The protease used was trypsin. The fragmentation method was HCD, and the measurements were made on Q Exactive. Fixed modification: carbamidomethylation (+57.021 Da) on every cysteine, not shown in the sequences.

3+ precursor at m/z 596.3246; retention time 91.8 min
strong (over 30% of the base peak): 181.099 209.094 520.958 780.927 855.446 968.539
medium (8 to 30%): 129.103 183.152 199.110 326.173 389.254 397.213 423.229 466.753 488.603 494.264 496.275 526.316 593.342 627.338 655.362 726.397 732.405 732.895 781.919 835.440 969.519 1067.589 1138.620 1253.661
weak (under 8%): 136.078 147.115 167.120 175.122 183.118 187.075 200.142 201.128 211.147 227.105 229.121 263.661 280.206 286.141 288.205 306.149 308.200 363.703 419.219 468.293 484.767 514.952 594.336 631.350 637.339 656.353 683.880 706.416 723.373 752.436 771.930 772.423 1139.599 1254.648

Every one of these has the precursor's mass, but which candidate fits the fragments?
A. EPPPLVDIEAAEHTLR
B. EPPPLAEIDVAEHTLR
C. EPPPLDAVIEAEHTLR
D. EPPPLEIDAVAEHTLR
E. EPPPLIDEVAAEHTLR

C.

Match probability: 0.99
Matched peaks:
175.122 → y1
183.152 → int. PL-CO
187.075 → int. DA
199.110 → a2
201.128 → int. LD-CO
209.094 → b2-H2O
211.147 → int. PL
227.105 → b2
229.121 → int. LD
263.661 → y4(2+)
286.141 → int. DAV
288.205 → y2
306.149 → b3-H2O
308.200 → int. PPL
326.173 → int. PLD
363.703 → y6(2+)
389.254 → y3
397.213 → int. PLDA
419.219 → y7-H2O(2+)
423.229 → int. PPLD
484.767 → y8(2+)
488.603 → y13(3+)
494.264 → int. PPLDA
520.958 → y14(3+)
526.316 → y4
627.338 → y11(2+)
637.339 → y5-H2O
655.362 → y5
683.880 → y12(2+)
726.397 → y6
732.405 → y13(2+)
771.930 → y14-H2O(2+)
772.423 → y14-NH3(2+)
780.927 → y14(2+)
855.446 → y7
968.539 → y8
1067.589 → y9
1138.620 → y10
1253.661 → y11